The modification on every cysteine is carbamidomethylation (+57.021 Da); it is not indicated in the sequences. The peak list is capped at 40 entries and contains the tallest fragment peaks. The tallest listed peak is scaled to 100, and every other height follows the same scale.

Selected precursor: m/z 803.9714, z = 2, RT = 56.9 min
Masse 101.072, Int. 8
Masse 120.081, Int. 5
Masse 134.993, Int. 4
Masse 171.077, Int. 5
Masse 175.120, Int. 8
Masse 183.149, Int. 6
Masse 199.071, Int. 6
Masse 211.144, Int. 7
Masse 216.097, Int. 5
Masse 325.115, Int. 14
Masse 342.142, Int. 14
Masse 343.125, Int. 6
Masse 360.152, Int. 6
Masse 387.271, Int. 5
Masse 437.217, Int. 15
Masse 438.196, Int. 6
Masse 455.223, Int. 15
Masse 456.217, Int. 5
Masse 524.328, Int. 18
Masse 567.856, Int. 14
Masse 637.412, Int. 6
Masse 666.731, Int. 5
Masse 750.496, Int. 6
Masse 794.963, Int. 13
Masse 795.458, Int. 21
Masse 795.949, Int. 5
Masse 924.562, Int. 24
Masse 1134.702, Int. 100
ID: QSGSLPLSSLIHVLR
Estimated probability: 99%
Chemical formula: C71H123N21O21
Share of listed intensity explained: 83%
Bonds covered: 9 of 14
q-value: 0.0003
Organism: Mus musculus
Order not shown by the fragments: Q1-S2, G3-S4, P6-L7, V13-L14
Fragment assignments:
y1 175.120
y3 387.271
y4 524.328
y5 637.412
y6 750.496
y8 924.562
y10 1134.702
y10++ 567.856
b2 216.097
b4 360.152
b2-NH3 199.071
b4-H2O 342.142
b4-NH3 343.125
b5-H2O 455.223
b5-NH3 456.217
a1 101.072
precursor-H2O++ 794.963
precursor-NH3++ 795.458
LP-CO internal 183.149
LP internal 211.144

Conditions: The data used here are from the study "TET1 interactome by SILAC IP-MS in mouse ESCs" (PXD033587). Organism(s): Mus musculus. Sample conditions: material: embryonic stem cells; silac mix: Tet1 FLAG IP (light) vs empty vector IP (heavy). Proteolysis was carried out with trypsin. Tandem mass spectra were obtained on LTQ Orbitrap Velos by means of HCD fragmentation.